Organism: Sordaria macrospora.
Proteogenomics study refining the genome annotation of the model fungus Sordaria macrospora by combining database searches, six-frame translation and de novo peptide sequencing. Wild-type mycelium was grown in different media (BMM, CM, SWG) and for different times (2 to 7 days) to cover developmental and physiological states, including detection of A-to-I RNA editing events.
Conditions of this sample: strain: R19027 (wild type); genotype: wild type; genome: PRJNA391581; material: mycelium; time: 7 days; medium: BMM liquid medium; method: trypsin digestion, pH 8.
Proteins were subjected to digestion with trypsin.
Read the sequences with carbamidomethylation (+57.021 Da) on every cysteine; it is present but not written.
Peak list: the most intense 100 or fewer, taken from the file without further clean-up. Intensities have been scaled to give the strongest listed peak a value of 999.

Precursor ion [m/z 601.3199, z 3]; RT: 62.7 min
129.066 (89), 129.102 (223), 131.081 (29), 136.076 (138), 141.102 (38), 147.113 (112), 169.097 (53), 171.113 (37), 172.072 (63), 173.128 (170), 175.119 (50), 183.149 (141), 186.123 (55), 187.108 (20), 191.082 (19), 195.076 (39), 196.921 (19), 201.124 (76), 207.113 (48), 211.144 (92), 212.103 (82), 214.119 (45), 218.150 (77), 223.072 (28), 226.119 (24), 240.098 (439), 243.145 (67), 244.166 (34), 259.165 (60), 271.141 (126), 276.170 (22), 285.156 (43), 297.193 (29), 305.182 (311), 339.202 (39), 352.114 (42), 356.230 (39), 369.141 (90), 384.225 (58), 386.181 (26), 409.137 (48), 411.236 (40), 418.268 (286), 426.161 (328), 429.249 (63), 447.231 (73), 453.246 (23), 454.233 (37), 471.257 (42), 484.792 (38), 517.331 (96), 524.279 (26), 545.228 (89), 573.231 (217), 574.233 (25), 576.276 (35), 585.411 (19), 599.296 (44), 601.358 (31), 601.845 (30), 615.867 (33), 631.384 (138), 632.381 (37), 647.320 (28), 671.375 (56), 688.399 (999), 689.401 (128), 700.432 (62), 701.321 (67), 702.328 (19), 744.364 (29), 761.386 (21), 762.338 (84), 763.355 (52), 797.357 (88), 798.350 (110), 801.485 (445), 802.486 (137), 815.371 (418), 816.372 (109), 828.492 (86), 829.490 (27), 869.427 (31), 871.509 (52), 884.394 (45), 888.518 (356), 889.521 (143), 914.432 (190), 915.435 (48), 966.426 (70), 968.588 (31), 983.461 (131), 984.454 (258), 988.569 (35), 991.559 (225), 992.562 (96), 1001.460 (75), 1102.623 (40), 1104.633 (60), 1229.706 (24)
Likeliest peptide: (-17.03)-QQEGFKNVSLGNVLSAK
Confidence: high
Mods: cyclisation to pyroglutamate on the N-terminus | Share of listed intensity explained: 72% | Backbone bonds with an ion: 15 of 16 | Source protein: Dipeptidyl peptidase 3 (SMACR_04358, A0A8S9A2N1) | Precursor neutral mass: 1800.938 Da | Stretches of unproven order: Q1-Q2
Identified fragments: 129.102 (y_1-H2O), 147.113 (y_1), 169.097 (VS-H2O internal), 171.113 (LG internal), 172.072 (GN internal), 186.123 (NV-CO internal), 187.108 (VS internal), 201.124 (y_2-NH3), 212.103 (a_2), 214.119 (NV internal), 218.150 (y_2), 223.072 (b_2-NH3), 240.098 (b_2), 243.145 (KN internal), 271.141 (GNV internal), 276.170 (FK internal), 285.156 (LGN internal), 305.182 (y_3), 352.114 (b_3-NH3), 369.141 (b_3), 384.225 (LGNV internal), 409.137 (b_4-NH3), 418.268 (y_4), 426.161 (b_4), 429.249 (KNVS internal), 517.331 (y_5), 573.231 (b_5), 574.233 (b_5 iso1), 631.384 (y_6), 671.375 (y_7-NH3), 688.399 (y_7), 689.401 (y_7 iso1), 701.321 (b_6), 702.328 (b_6 iso1), 797.357 (b_7-H2O), 798.350 (b_7-NH3), 801.485 (y_8), 802.486 (y_8 iso1), 815.371 (b_7), 816.372 (b_7 iso1), 888.518 (y_9), 889.521 (y_9 iso1), 914.432 (b_8), 915.435 (b_8 iso1), 983.461 (b_9-H2O), 984.454 (b_9-NH3), 1001.460 (b_9), 1229.706 (y_12)